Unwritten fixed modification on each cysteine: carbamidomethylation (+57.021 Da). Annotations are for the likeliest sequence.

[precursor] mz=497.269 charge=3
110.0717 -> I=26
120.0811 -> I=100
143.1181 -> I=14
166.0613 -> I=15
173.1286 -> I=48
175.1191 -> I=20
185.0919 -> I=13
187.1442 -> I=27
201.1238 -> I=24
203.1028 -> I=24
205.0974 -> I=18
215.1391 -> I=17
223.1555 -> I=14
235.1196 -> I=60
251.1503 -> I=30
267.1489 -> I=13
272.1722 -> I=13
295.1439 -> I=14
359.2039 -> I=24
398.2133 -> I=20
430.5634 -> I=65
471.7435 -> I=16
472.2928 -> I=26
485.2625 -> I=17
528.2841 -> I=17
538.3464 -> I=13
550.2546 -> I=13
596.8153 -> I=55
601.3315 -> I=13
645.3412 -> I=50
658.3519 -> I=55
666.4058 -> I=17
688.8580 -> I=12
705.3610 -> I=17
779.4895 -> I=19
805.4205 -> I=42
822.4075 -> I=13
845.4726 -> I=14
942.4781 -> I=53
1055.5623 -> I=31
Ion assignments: 175.1191 -> y_1+ +R; 272.1722 -> y_2+ +P; 359.2039 -> y_3+ +S; 472.2928 -> y_4+ +L; 601.3315 -> y_5+ +E; 658.3519 -> y_6+ +G; 805.4205 -> y_7+ +F; 942.4781 -> y_8+ +H; 471.7435 -> y_8++; 1055.5623 -> y_9+ +L; 528.2841 -> y_9++; 596.8153 -> y_10++ +H; 398.2133 -> y_10+++; 645.3412 -> y_11++ +P; 430.5634 -> y_11+++; 688.8580 -> y_12++ +S; 201.1238 -> b_2+ +LS; 173.1286 -> a_2+; 185.0919 -> int SP; 205.0974 -> int FG; 223.1555 -> int HL-CO; 235.1196 -> int PH; 251.1503 -> int HL; 485.2625 -> int PHLH; 110.0717 -> Imm-H; 120.0811 -> Imm-F
Likeliest peptide: LSPHLHFGELSPR (99%)
Chemical formula: C68H104N20O18
Theoretical neutral mass: 1488.7837 Da
Bonds covered: 12 of 12
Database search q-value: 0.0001
Neutral mass: 1488.785 Da
Residues the ladder does not order: none

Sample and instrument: Derived from Methylocystis hydrogenophila. Cell pellets lysed by sonication in 2% sodium deoxycholate with TCEP at 95 °C, alkylated with iodoacetamide, digested with LysC and trypsin, SDC removed with TFA, C18 desalted; label-free LC-MS/MS on Q Exactive. Sample conditions: strain: SC2; material: cells. Proteolytic enzyme: trypsin. Instrument | Q Exactive.